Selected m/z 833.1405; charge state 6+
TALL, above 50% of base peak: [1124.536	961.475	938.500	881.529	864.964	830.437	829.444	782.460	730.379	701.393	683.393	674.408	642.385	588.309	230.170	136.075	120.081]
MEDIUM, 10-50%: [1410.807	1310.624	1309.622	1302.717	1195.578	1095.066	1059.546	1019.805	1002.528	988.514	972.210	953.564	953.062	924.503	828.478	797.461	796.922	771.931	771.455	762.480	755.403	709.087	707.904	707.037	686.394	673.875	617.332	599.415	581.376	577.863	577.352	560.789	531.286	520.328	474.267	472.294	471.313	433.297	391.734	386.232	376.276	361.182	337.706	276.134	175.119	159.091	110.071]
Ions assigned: {"imm(H)": 110.071, "imm(Y)": 136.075, "imm(W)": 159.091, "intact tag": 230.170, "y5^2": 337.706, "y1": 376.276, "y6^2": 386.232, "y2": 433.297, "b3": 471.313, "y3": 520.328, "y4": 577.352, "y5": 674.408, "b5": 683.393, "y6": 771.455, "b6": 782.460, "y7": 828.478, "b7": 881.529, "y14^2": 953.062, "y14^2 M+1": 953.564, "y8": 988.514, "y12": 1410.807}
Ranked matches:
1. [TMT6plex]-VAAPDVVVPTLDTVRHEALLYTWLAEHK[TMT6plex]PLVLC[Carbamidomethyl]GPPGSGK[TMT6plex] 90%
Modified residues: a TMT 6/10/11-plex tag on the N-terminus, a TMT 6/10/11-plex tag on K28, carbamidomethylation on C33 and a TMT 6/10/11-plex tag on K40
Intensity explained: 33%
Bond coverage: 14 of 39
Protein match: Cytoplasmic dynein 1 heavy chain 1 (Dync1h1, Q9JHU4)
Position in protein: 2560-2599
Species: Mus musculus
Measured neutral mass: 4992.799 Da
Probably co-isolated: [TMT6plex]-EQPLDEEMK[TMT6plex]EAFQNAYLELGGLGER, 4+, precursor 831.93. Ions: y1 175.119, y3 361.182, y4 474.267, y5 531.286, y6 588.309, y7 701.393, y8 830.437

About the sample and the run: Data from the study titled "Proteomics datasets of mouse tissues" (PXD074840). Sample organism: Mus musculus. Experimental condition: strain: C57BL/6N; sex: male and female mixed in TMT set. Protein digestion was performed with trypsin. Fragmentation by HCD; spectra measured on Orbitrap Exploris 240.